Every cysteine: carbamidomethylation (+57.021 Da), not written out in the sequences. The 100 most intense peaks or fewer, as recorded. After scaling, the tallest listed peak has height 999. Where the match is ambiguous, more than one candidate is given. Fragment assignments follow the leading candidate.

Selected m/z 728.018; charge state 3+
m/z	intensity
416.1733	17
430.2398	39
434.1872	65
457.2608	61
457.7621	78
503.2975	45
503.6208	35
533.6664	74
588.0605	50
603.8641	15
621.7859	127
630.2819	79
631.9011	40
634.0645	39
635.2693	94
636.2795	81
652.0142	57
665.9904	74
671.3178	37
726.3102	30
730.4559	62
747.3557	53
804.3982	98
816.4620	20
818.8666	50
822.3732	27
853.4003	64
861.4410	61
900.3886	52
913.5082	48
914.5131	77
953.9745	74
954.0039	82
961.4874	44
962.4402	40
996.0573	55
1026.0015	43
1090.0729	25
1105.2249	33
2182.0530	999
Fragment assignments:
2182.0530: prec
804.3982: y16++
635.2693: b12++
953.9745: y18++
457.2608: y9++
818.8666: b16++
913.5082: y9
1026.0015: y20++
816.4620: y8
Proposed peptide: MGSWLGGDRDGHPGVNGQTLK [90%]
Bonds covered: 6 of 20 | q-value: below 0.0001 | Observed mass: 2181.032 Da

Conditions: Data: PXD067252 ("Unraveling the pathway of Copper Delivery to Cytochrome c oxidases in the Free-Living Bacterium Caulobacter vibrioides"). Species of origin: Caulobacter vibrioides NA1000. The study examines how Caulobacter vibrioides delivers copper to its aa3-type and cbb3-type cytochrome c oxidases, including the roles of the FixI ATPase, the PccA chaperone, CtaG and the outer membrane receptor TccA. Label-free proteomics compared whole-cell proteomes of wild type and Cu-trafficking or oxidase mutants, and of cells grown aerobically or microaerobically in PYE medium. Sample conditions: strain: NA1000; material: whole cells. The peptides result from digestion with trypsin. Data acquired on timsTOF Pro.